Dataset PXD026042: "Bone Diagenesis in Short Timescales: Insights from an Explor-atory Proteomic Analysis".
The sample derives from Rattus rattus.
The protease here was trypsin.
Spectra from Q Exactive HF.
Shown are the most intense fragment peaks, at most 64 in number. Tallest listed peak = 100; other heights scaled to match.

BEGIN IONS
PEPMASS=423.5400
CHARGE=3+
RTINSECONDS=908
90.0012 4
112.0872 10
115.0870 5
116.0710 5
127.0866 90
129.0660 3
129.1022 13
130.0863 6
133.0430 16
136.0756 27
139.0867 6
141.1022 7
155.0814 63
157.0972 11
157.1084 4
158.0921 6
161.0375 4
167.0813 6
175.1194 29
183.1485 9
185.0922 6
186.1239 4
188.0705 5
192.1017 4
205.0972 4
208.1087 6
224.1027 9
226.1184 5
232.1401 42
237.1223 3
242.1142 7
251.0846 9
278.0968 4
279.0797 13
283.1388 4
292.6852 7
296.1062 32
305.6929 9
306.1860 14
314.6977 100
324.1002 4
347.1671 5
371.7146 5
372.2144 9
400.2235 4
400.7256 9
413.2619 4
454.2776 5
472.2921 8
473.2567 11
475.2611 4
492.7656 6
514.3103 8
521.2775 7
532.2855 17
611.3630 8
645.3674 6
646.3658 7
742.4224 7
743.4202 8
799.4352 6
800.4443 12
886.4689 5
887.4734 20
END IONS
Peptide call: C[Carbamidomethyl]YTTDPTVRR 0.70
Measured neutral mass: 1267.598 Da
Marked peaks: 112.09 imm R-NH3 | 133.04 a1+ | 136.08 imm Y | 157.11 y1-H2O+ | 158.09 y1-NH3+ | 175.12 y1+ | 296.11 a2+ | 305.69 y5-H2O++ | 306.19 y5-NH3++ | 314.70 y5++ | 324.10 b2+ | 372.21 y6++ | 413.26 y3-NH3+ | 454.28 int(PTVR) | 473.26 y8++ | 514.31 y4-NH3+ | 611.36 y5-NH3+ | 743.42 y6+